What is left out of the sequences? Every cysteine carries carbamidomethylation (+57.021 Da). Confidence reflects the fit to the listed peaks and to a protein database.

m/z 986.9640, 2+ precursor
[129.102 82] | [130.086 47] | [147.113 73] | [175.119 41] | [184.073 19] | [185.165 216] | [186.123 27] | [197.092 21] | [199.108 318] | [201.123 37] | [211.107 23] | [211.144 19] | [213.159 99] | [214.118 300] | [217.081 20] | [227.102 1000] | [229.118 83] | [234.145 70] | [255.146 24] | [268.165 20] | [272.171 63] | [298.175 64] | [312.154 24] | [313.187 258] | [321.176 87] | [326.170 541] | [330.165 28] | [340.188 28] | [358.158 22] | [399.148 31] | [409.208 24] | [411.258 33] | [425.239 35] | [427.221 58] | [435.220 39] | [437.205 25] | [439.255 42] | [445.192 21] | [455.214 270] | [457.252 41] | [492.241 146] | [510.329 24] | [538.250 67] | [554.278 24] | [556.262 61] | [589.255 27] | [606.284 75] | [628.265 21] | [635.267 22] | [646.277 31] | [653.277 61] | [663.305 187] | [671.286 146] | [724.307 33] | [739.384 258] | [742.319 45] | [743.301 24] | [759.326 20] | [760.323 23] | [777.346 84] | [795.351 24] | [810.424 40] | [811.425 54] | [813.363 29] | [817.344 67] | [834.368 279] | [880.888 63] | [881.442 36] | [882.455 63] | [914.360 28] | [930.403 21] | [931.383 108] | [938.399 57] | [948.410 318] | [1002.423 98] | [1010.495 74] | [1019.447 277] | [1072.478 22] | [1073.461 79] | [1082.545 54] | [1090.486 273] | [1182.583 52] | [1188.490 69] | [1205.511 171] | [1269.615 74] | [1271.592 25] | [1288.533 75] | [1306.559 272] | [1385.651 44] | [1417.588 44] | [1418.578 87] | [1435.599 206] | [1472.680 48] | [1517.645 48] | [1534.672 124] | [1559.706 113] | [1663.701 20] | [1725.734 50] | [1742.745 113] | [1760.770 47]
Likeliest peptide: VLPEVETDAANGNGNGNSSK
Confidence: 0.99
Modifications: none
Precursor mass error: +0.0 ppm
Bond coverage: 18 of 19
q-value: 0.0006
From protein: Purine nucleoside phosphorylase (LOC118272792, A0A9R0EMQ3)
Residues: 21-40
Taxon: Spodoptera frugiperda
Fragment ions:
147.11: y1
234.15: y2
321.18: y3
435.22: y4
492.24: y5
606.28: y6
663.31: y7
777.35: y8
834.37: y9
948.41: y10
1019.45: y11
1090.49: y12
1205.51: y13
1306.56: y14
1435.60: y15
1534.67: y16
1663.70: y17
1760.77: y18
880.89: y18++
213.16: b2
439.26: b4
129.10: y1-H2O
130.09: y1-NH3
589.26: y6-NH3
646.28: y7-NH3
760.32: y8-NH3
817.34: y9-NH3
930.40: y10-H2O
931.38: y10-NH3
1002.42: y11-NH3
1072.48: y12-H2O
1073.46: y12-NH3
1188.49: y13-NH3
1417.59: y15-H2O
1418.58: y15-NH3
1517.65: y16-NH3
1742.75: y18-H2O
185.17: a2
411.26: a4
199.11: internal PE-CO
201.12: internal EV-CO
211.11: internal EV-H2O
211.14: internal LP
217.08: internal TD
227.10: internal PE
229.12: internal EV
312.15: internal VET-H2O
326.17: internal PEV
330.17: internal VET
340.19: internal LPE
358.16: internal EVE
445.19: internal VETD
455.21: internal PEVE
556.26: internal PEVET
671.29: internal PEVETD

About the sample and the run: Organisms in this study: Spodoptera frugiperda and Trichoplusia ni. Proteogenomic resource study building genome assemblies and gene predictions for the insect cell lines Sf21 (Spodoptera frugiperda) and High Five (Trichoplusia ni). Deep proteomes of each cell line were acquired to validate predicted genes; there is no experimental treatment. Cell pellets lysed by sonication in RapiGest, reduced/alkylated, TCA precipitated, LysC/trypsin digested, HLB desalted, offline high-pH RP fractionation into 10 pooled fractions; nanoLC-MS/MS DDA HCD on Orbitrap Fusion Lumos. The sample: strain: Sf21; material: cells; extract: tryptic peptides, high pH reversed-phase prefractionated; method: MaxQuant Andromeda peak list, HCD FTMS. Peptides were generated by digestion with trypsin. Peaks come from MaxQuant's processed lists, in which most multiply charged fragments are given as 1+.